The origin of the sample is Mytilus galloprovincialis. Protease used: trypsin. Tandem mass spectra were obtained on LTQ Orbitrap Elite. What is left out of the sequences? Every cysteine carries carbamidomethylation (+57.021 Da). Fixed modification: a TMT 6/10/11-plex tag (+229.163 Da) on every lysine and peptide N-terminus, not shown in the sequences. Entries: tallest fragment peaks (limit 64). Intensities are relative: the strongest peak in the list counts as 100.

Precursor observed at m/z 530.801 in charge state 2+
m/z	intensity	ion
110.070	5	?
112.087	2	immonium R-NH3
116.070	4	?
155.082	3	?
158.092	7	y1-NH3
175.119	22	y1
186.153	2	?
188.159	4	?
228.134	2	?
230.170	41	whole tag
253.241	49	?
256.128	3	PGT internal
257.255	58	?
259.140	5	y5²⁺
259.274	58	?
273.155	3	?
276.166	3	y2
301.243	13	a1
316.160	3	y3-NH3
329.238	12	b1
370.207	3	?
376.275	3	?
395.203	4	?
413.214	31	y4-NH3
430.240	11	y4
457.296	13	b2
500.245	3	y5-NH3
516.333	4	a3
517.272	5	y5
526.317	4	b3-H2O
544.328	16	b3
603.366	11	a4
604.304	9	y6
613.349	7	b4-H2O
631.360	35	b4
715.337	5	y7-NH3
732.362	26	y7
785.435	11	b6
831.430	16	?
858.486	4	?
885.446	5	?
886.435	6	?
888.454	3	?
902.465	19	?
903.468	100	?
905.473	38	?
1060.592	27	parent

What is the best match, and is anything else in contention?
VQSSPGTR - 0.99

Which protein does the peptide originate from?
Proteasomal ubiquitin receptor ADRM1 (MGAL_10B066593, A0A8B6FA13), residues 199 to 206.